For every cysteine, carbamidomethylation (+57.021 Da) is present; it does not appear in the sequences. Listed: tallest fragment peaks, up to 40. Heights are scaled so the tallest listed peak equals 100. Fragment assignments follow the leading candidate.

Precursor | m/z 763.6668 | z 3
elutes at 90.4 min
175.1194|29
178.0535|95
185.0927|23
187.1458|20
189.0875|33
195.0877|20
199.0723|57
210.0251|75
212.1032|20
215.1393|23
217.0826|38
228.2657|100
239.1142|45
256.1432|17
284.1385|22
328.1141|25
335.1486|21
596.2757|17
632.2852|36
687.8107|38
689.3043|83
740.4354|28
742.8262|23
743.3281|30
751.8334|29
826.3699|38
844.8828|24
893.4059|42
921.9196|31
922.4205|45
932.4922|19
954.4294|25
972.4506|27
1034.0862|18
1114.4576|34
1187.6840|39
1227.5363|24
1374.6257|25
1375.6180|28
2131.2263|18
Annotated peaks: y1 +R (175.1194); y2 +C (335.1486); y5 +PAE (632.2852); y6 +G (689.3043); y7 +H (826.3699); y8 +Q (954.4294); y9 +C (1114.4576); y10 +L (1227.5363); y11 +F (1374.6257); y11^2 (687.8107); y12^2 +Q (751.8334); y13^2 +W (844.8828); y14^2 +P (893.4059); y15^2 +G (921.9196); y16^2 +T (972.4506); b2 +DT (217.0826); y12-H2O^2 (742.8262); y12-NH3^2 (743.3281); b2-H2O (199.0723); b3-H2O (328.1141); a2 (189.0875); int. HG (195.0877); int. PW (284.1385); y15^2+i (922.4205); y11+i (1375.6180)
First choice: DTETGPWQFLCQHGPAECR, probability 99%
Mods: only the fixed ones | Monoisotopic mass: 2287.9739 Da | Intensity explained: 60% | Precursor neutral mass: 2287.979 Da

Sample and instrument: Organism: Temnothorax nylanderi. Digestion protease: trypsin. The mass spectrometer used was Q Exactive HF, with HCD as the fragmentation method.